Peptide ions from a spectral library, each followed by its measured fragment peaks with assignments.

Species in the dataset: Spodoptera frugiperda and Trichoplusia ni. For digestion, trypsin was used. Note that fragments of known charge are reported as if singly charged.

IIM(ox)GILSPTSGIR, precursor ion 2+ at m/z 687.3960
110.07 / 375
120.08 / 464
129.10 / 385
136.08 / 423
143.12 / 388
147.11 / 332
171.11 / 760
173.13 / 252
175.12 / 436 [y1]
185.16 / 285
186.09 / 220
199.18 / 377 [a2]
201.12 / 232
226.15 / 255
227.07 / 234
242.15 / 279
244.09 / 308
244.17 / 934
254.15 / 227
285.16 / 309
311.17 / 281
318.15 / 429 [int IM(ox)G]
331.20 / 255
341.11 / 423
356.19 / 256
358.14 / 293
426.20 / 313
431.23 / 219 [b4]
454.20 / 266
630.36 / 351 [y6]
704.36 / 999
717.39 / 470 [y7]
732.40 / 255
803.43 / 280
819.48 / 390
830.47 / 978 [y8]
902.51 / 393
932.48 / 240
1000.58 / 500 [y10]
1083.61 / 256 [y11-CH4SO]
Certainty: 99%

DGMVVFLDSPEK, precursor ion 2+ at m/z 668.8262
120.08 / 102 [F immonium]
129.10 / 75 [y1-H2O]
147.11 / 130 [y1]
171.15 / 99 [int VV-CO]
173.06 / 96 [b2]
199.11 / 47 [int PE-CO]
199.14 / 66 [int VV]
203.12 / 74 [int MV-CO]
211.14 / 45
219.15 / 59 [int VF-CO]
227.10 / 195 [int PE]
231.12 / 44 [int MV]
233.16 / 49 [int FL-CO]
247.14 / 77 [int VF]
258.15 / 67 [y2-H2O]
259.07 / 185
261.16 / 50 [int FL]
272.12 / 51
276.10 / 114 [a3]
276.15 / 73 [y2]
304.10 / 999 [b3]
314.13 / 48 [int SPE]
355.20 / 83 [y3-H2O]
373.21 / 713 [y3]
375.17 / 70 [a4]
376.19 / 55 [int FLD]
403.16 / 239 [b4]
442.23 / 64 [y4-H2O]
460.24 / 476 [y4]
557.25 / 52 [y5-H2O]
575.27 / 191 [y5]
688.35 / 191 [y6]
744.44 / 60
817.41 / 41 [y7-H2O]
835.42 / 538 [y7]
843.50 / 60
934.49 / 488 [y8]
1033.56 / 170 [y9]
1053.64 / 100
1150.70 / 192
Certainty: 99%

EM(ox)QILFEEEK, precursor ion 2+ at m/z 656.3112
110.07 / 171
120.08 / 231 [F immonium]
129.10 / 209 [y1-H2O]
130.09 / 111 [y1-NH3]
136.08 / 188
147.11 / 184 [y1]
167.08 / 207
175.12 / 176
185.16 / 108
195.08 / 278
196.06 / 219
197.13 / 82
213.09 / 218 [b2-CH4SO]
215.10 / 89
230.11 / 999
258.14 / 174 [y2-H2O]
259.07 / 449 [b2-H2O]
265.12 / 110
276.10 / 125 [int M(ox)Q]
276.16 / 174 [y2]
277.09 / 100 [b2]
277.12 / 100 [int FE]
293.11 / 107
323.14 / 106
328.19 / 432
387.13 / 554 [b3-H2O]
387.19 / 200 [y3-H2O]
390.20 / 104 [int LFE]
405.20 / 101 [y3]
406.16 / 80 [int FEE]
472.22 / 102
500.22 / 100 [b4-H2O]
516.23 / 88 [y4-H2O]
534.24 / 134 [y4]
681.31 / 338 [y5]
794.39 / 423 [y6]
806.40 / 132
881.40 / 116
907.48 / 131 [y7]
1018.51 / 185 [y8-NH3]
Certainty: 99%